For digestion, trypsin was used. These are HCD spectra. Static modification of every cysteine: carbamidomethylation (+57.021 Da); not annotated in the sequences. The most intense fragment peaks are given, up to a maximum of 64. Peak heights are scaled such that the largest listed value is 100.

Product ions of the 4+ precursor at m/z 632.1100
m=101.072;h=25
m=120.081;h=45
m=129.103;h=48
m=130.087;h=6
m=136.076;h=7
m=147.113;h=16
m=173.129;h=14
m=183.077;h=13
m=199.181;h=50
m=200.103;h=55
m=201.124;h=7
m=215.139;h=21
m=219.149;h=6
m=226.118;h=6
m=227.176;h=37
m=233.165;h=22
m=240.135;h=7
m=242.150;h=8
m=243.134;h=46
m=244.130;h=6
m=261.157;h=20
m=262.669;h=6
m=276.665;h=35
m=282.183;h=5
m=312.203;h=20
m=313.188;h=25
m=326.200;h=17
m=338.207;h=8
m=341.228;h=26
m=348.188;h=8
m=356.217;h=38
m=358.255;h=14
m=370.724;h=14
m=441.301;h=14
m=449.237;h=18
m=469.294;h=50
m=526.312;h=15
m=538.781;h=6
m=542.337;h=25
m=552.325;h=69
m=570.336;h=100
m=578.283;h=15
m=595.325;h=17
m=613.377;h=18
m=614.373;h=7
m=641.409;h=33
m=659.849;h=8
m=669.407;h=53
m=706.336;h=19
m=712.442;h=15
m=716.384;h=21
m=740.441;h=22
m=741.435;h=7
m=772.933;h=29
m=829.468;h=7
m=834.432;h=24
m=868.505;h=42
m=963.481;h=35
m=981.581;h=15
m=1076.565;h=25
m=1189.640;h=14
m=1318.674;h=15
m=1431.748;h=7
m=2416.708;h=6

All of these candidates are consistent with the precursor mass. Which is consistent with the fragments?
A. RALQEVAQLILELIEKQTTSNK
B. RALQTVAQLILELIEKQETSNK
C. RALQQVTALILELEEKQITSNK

Option B: RALQTVAQLILELIEKQETSNK.

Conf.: probable, 90%
Fragment assignments:
147.113: y1
261.157: y2
348.188: y3
449.237: y4
578.283: y5
706.336: y6
834.432: y7
963.481: y8
1076.565: y9
538.781: y9(2+)
1189.640: y10
595.325: y10(2+)
1318.674: y11
659.849: y11(2+)
1431.748: y12
716.384: y12(2+)
772.933: y13(2+)
829.468: y14(2+)
341.228: b3
469.294: b4
570.336: b5
669.407: b6
740.441: b7
370.724: b7(2+)
868.505: b8
981.581: b9
129.103: y1-H2O
130.087: y1-NH3
244.130: y2-NH3
552.325: b5-H2O
276.665: b5-H2O(2+)
326.200: b6-H2O(2+)
542.337: a5
641.409: a6
712.442: a7
173.129: internal-TV-CO
199.181: internal-LI-CO
200.103: internal-AQ
201.124: internal-TV
215.139: internal-LE-CO
227.176: internal-LI
242.150: internal-LQ
243.134: internal-LE
313.188: internal-ALQ
338.207: internal-ILE-H2O
356.217: internal-ILE
101.072: imm(Q)